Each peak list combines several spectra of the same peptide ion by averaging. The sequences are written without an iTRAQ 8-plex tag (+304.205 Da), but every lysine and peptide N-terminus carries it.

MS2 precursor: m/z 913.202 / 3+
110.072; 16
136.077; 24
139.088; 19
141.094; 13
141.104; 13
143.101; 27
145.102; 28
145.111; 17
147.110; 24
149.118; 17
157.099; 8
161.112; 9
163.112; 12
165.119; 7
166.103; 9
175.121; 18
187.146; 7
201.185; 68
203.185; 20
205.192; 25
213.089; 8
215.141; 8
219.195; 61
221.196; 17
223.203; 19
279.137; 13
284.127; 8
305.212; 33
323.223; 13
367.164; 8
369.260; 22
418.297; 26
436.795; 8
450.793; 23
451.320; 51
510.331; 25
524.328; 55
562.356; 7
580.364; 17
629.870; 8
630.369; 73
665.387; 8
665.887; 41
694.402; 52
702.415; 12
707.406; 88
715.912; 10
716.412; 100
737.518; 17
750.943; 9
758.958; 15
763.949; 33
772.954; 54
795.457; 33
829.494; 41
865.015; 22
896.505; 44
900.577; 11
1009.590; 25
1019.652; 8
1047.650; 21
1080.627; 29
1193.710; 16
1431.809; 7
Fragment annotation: y1+ +K at 451.320, y2+ +E at 580.364, y3+ +N at 694.402, y4+ +T at 795.457, y5+ +T at 896.505, y6+ +L at 1009.590, y7+ +A at 1080.627, y8+ +L at 1193.710, b1+ +K at 737.518, b1++ at 369.260, b2+ +Y at 900.577, b2++ at 450.793, b3+ +F at 1047.650, b3++ at 524.328, b5++ +PD at 630.369, b6++ +A at 665.887, b7+ +T at 1431.809, b7++ at 716.412, b8++ +I at 772.954, b9++ +L at 829.494, b10++ +A at 865.015, y2-H2O+ at 562.356, b7-H2O++ at 707.406, b8-H2O++ at 763.949, a3+ at 1019.652, int TI-CO at 187.146, int PD at 213.089, int TI at 215.141, int PDA at 284.127, immonium Y at 136.077, tag ion at 305.212
Sequence: KYFPDATILALTTNEK, probability 99%
Mods: only the fixed ones | Matched intensity: 62%

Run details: Derived from Escherichia coli. The method of fragmentation was HCD.